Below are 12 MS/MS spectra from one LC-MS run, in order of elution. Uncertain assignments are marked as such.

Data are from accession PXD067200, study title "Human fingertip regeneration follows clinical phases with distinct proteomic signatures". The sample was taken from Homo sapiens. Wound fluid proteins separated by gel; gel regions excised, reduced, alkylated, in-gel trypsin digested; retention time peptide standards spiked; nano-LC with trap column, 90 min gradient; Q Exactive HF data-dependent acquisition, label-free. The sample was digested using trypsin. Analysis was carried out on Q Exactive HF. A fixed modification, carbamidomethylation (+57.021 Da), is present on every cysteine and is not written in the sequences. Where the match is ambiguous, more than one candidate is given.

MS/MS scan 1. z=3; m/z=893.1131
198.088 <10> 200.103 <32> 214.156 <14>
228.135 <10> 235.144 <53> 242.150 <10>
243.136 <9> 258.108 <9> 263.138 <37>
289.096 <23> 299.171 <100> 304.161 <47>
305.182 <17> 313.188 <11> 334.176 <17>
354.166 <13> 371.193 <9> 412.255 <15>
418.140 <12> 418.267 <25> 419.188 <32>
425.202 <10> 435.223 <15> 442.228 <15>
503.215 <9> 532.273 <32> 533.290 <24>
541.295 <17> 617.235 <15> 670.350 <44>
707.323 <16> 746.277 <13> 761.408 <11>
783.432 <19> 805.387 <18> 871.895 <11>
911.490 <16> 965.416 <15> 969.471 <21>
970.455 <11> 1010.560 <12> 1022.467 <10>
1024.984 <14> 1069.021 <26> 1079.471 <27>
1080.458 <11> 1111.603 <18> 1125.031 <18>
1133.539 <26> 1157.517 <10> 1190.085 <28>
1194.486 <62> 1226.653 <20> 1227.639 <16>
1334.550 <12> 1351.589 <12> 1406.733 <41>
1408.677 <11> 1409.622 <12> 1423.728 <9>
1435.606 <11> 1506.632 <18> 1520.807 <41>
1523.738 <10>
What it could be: no reliable match
Neutral mass: 2676.317 Da

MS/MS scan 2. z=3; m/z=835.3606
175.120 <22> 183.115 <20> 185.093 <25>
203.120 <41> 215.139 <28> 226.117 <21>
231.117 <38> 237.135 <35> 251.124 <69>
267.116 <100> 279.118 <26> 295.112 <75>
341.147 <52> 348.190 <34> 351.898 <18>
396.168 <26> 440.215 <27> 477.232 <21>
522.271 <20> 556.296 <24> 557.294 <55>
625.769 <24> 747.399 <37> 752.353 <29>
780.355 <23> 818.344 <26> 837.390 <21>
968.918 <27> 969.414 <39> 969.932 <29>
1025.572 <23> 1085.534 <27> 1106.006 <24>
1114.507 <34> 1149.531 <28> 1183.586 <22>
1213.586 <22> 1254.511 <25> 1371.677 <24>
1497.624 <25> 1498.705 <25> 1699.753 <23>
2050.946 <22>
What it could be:
1. M[Oxidation]FTTAPDQVDKE[Methyl]DEDFQESNK [doubtful, 15%]
2. M[Oxidation]FTTAPDQVDKEDE[Methyl]DFQESNK [doubtful, 15%]
3. M[Oxidation]FTTAPDQVDKED[Methyl]EDFQESNK [doubtful, 5%]
4. M[Oxidation]FTTAPDQVDKEDED[Methyl]FQESNK [doubtful, 5%]
Neutral mass: 2503.060 Da
Peak annotations (top candidate): a2 (267.116); b2 (295.112); internal-PDQ (341.147); y3 (348.190); internal-PDQV (440.215); y4 (477.232); y6 (752.353); y16^2 (968.918); y16^2 M+1 (969.414); y10 (1254.511); y12 (1497.624)

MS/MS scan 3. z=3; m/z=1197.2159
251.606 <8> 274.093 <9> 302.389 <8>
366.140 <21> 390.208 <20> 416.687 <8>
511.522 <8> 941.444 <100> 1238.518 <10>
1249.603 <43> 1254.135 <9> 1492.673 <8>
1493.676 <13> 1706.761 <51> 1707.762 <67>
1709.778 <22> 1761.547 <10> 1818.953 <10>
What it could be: no peptide assigned
Neutral mass: 3588.626 Da

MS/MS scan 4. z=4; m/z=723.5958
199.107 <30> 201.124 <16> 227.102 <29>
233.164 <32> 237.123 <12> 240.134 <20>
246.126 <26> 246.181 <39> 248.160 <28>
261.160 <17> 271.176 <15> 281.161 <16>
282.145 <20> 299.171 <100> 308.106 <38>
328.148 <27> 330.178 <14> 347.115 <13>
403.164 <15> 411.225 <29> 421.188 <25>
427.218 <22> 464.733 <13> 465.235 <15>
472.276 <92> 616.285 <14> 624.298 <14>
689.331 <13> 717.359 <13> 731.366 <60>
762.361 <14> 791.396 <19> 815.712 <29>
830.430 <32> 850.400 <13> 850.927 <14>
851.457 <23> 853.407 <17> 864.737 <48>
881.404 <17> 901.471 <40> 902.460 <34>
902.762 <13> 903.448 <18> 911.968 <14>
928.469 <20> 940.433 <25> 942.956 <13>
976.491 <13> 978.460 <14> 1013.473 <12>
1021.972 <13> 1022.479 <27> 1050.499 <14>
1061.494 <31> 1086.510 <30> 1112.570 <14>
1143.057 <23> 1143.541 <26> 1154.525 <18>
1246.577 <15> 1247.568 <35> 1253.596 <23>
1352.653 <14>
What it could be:
1. NALFCLESAWK[Acetyl]TAQEGDHGSHVYTK [doubtful, 35%]
Neutral mass: 2890.354 Da
Peak annotations: y2 (248.160); a3 (271.176); b3-H2O (281.161); b3-NH3 (282.145); b3 (299.171); internal-CLE (403.164); y3 (411.225); internal-LFC (421.188); y8^2 (464.733); y8^2 M+1 (465.235); y6-NH3 (717.359); y7 (791.396); y15^2 (850.400); y23^3 (902.762); y8 (928.469); y18-H2O^2 (1013.473); y18^2 (1022.479); y20^2 (1143.541)

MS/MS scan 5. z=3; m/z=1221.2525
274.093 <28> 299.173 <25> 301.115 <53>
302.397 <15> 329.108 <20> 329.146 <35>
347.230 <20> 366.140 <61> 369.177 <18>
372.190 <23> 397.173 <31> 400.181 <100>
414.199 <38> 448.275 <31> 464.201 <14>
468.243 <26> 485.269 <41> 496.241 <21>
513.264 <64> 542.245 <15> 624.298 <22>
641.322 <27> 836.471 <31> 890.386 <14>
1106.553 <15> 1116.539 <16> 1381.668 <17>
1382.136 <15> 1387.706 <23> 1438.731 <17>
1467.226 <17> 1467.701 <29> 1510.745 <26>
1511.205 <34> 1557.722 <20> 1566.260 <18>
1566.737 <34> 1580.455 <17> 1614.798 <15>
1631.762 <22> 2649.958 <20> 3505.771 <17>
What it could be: no peptide assigned
Neutral mass: 3660.736 Da

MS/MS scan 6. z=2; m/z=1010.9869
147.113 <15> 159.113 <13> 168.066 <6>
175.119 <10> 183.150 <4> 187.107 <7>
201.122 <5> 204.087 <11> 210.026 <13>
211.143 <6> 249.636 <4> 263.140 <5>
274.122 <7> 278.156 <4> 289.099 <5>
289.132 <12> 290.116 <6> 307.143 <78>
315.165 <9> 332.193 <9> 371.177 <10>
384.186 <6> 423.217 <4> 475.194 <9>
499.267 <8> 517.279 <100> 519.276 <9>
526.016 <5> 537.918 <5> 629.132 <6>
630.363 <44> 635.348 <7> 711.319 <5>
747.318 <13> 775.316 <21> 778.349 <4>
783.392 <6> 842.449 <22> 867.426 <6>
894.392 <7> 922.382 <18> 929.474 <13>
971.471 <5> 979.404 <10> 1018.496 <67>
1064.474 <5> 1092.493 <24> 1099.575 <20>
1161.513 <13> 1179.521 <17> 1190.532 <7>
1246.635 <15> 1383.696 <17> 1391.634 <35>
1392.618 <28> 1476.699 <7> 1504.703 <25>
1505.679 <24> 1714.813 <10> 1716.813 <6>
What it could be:
1. SVQCYHFGLSPDLPICK [confident, 99%]
Modifications: only the fixed ones | Share of listed intensity explained: 64% | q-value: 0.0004 | Protein: Complement factor H (CFH, P08603) | Residues: 608-624 | Neutral mass: 2019.959 Da
Peak annotations: y1 (147.113); a2 (159.113); internal-LP-CO (183.150); b2 (187.107); internal-LS (201.122); internal-LP (211.143); internal-IC (274.122); y2-H2O (289.132); y2-NH3 (290.116); y2 (307.143); b3 (315.165); b4 (475.194); y4-H2O (499.267); y4 (517.279); y5 (630.363); a6 (747.318); b6 (775.316); y7 (842.449); a7 (894.392); b7 (922.382); y8 (929.474); b8 (979.404); b9 (1092.493); y10 (1099.575); b10-H2O (1161.513); b10 (1179.521); y11 (1246.635); y12 (1383.696); b13 (1504.703); b15 (1714.813)

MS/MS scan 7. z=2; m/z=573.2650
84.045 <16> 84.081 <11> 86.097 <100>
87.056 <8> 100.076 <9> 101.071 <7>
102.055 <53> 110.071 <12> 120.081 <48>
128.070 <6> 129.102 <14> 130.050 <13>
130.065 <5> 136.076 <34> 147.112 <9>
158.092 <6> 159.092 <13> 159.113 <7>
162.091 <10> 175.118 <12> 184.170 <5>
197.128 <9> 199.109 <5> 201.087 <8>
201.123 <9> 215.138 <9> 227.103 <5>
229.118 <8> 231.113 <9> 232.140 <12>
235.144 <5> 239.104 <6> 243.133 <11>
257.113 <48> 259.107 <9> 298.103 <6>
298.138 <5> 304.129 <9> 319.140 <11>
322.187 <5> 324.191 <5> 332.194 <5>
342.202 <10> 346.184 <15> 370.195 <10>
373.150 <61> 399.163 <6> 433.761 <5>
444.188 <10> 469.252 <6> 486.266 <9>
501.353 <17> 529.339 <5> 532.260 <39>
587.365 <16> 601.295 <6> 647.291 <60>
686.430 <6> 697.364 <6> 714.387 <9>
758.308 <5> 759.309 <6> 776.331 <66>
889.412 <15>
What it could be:
1. [Formyl]-VELEDWNGR [fairly confident, 85%]
Modifications: formylation on the N-terminus | Share of listed intensity explained: 54% | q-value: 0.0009 | Protein: Fibrinogen gamma chain (FGG, P02679) | Residues: 274-282 | Neutral mass: 1144.515 Da
Peak annotations: imm(E-H2O) (84.045); imm(L/I) (86.097); imm(N) (87.056); a1 (100.076); imm(E) (102.055); b1 (128.070); y1-NH3 (158.092); imm(W) (159.092); y1 (175.118); internal-EL-CO (215.138); a2 (229.118); y2 (232.140); b2-H2O (239.104); internal-EL (243.133); b2 (257.113); a3 (342.202); y3 (346.184); b3 (370.195); y4 (532.260); y5 (647.291); y6-NH3 (759.309); y6 (776.331); y7 (889.412)

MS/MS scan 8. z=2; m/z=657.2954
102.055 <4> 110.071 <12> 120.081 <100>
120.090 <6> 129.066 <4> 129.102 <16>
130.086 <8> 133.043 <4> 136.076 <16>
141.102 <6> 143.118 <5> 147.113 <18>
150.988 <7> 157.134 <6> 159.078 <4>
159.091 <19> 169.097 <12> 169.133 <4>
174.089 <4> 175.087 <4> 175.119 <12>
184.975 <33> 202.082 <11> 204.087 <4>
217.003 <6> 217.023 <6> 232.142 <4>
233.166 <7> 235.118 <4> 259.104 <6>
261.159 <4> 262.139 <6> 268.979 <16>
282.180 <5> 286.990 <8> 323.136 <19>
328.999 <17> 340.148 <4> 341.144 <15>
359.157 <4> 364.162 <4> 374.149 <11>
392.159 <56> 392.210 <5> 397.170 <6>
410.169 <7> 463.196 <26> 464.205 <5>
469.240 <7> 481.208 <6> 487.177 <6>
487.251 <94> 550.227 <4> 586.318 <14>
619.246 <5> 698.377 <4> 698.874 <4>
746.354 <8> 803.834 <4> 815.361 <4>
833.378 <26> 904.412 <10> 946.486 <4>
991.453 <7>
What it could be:
1. [Formyl]-FFSASCVPGADK [fairly confident, 90%]
Modifications: formylation on the N-terminus | Share of listed intensity explained: 59% | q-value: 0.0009 | Protein: Lactotransferrin (LTF, P02788) | Residues: 171-182 | Neutral mass: 1312.576 Da
Peak annotations: imm(F) (120.081); internal-GA (129.066); y1-H2O (129.102); y1-NH3 (130.086); imm(C(cam)) (133.043); y1 (147.113); y2 (262.139); b2 (323.136); internal-PGAD (341.144); b3-H2O (392.159); b3 (410.169); b4-H2O (463.196); y5-H2O (469.240); b4 (481.208); y5 (487.251); b5-H2O (550.227); y6 (586.318); y7 (746.354); y8-H2O (815.361); y8 (833.378); y9 (904.412); y10 (991.453)

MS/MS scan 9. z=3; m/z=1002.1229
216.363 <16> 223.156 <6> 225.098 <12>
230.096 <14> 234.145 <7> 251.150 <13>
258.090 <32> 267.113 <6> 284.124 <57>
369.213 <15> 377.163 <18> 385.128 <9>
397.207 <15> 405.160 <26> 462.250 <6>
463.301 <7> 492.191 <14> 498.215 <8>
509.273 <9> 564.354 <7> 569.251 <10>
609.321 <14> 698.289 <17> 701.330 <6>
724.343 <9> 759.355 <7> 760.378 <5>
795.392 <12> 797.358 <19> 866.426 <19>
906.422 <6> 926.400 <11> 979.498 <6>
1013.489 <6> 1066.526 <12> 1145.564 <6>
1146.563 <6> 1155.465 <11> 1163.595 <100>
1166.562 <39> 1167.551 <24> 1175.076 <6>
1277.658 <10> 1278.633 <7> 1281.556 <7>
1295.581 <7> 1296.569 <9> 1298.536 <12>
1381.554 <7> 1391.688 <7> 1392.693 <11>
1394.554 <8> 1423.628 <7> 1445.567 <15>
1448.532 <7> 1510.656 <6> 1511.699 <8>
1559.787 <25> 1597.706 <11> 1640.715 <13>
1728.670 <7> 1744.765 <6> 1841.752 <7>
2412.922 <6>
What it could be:
1. SHCIAEVENDE[Methyl]M[Oxidation]PADLPSLAADFVESK [fairly confident, 85%]
Modifications: methylation on E11 and oxidation on M12 | Share of listed intensity explained: 54% | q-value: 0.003 | Protein: Albumin (ALB, P02768) | Residues: 311-337 | Neutral mass: 3003.347 Da
Peak annotations: b2 (225.098); y2 (234.145); internal-PAD (284.124); internal-PSLA (369.213); b3 (385.128); internal-PADL (397.207); y4 (462.250); b4 (498.215); b5 (569.251); y5 (609.321); b6 (698.289); y6 (724.343); y7 (795.392); b7 (797.358); y8 (866.426); b8 (926.400); y9 (979.498); y10 (1066.526); y11-H2O (1145.564); y11-NH3 (1146.563); b10 (1155.465); y11 (1163.595); b11 (1298.536); y13 (1391.688); y13 M+1 (1392.693); b12 (1445.567); y15 (1559.787); b15 (1728.670); b16 (1841.752)

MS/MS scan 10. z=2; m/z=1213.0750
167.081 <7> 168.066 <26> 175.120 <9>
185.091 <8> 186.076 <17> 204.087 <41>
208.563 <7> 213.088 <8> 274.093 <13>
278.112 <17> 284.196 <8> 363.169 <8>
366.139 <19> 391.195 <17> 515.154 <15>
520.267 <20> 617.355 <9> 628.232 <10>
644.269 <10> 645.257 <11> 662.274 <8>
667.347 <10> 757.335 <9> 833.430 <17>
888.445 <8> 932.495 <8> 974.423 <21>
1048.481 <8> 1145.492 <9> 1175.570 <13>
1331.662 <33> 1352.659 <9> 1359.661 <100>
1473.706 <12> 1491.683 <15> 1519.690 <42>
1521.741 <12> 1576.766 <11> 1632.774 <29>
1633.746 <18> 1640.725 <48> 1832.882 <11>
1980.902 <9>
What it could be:
1. ETTFNSLLCPSGGEVSEELS[Formyl]LK [doubtful, 35%]
Neutral mass: 2424.135 Da
Peak annotations: b2-H2O (213.088); y5 (617.355); b6-H2O (662.274); y7 (833.430); b8-H2O (888.445); y8 (932.495); b9-H2O (1048.481); y11 (1175.570); y13 (1359.661); y14 (1519.690); y15 (1632.774); y17 (1832.882)

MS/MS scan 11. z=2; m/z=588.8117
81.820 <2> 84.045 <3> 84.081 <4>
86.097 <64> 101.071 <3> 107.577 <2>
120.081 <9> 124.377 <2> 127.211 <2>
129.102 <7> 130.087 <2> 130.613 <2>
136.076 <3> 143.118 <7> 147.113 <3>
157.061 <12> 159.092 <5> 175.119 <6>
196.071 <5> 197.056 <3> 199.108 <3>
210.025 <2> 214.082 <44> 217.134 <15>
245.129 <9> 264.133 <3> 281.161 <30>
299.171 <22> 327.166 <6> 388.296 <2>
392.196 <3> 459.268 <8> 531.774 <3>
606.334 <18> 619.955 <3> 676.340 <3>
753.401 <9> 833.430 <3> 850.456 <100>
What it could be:
1. [Formyl]-QGIPFFGQVR [fairly confident, 90%]
Modifications: formylation on the N-terminus | Share of listed intensity explained: 79% | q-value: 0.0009 | Protein: Alpha-2-macroglobulin (A2M, P01023) | Residues: 361-370 | Neutral mass: 1175.609 Da
Peak annotations: imm(Q-NH3) (84.045); imm(L/I) (86.097); imm(Q) (101.071); imm(F) (120.081); b1 (157.061); y1 (175.119); b2-H2O (196.071); b2-NH3 (197.056); b2 (214.082); internal-PF-CO (217.134); internal-PF (245.129); a3 (299.171); b3 (327.166); internal-PFF (392.196); y4 (459.268); y5 (606.334); y6 (753.401); y7-NH3 (833.430); y7 (850.456)

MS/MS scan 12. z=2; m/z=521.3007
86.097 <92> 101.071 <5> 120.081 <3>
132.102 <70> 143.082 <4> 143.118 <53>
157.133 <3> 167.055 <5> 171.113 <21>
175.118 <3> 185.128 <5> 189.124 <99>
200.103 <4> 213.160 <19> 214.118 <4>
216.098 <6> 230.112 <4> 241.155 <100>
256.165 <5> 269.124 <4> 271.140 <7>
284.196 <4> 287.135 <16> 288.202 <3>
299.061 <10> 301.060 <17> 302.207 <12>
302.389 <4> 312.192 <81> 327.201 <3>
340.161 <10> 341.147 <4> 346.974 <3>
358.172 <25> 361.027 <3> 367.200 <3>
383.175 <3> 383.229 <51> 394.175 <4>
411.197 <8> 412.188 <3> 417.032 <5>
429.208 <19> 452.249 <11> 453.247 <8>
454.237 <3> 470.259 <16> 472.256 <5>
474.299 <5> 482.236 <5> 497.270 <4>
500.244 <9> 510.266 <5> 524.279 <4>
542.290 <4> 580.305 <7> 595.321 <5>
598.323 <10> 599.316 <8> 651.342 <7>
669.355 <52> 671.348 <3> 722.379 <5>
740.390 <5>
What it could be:
1. [Formyl]-LVAASQAALGL [fairly confident, 90%]
Modifications: formylation on the N-terminus | Share of listed intensity explained: 76% | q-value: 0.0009 | Protein: Albumin (ALB, P02768) | Residues: 599-609 | Neutral mass: 1040.587 Da
Peak annotations: imm(L/I) (86.097); imm(Q) (101.071); y1 (132.102); internal-AA (143.082); internal-AL-CO (157.133); y2-H2O (171.113); internal-AL (185.128); y2 (189.124); internal-QA (200.103); a2 (213.160); internal-SQ (216.098); internal-AAS (230.112); b2 (241.155); internal-AAL (256.165); internal-ASQ-H2O (269.124); internal-QAA (271.140); a3 (284.196); internal-ASQ (287.135); y3 (302.207); b3 (312.192); internal-AASQ (358.172); b4 (383.229); b5-H2O (452.249); b5 (470.259); b6-H2O (580.305); b6 (598.323); b7-H2O (651.342); b7 (669.355); b8-H2O (722.379); b8 (740.390)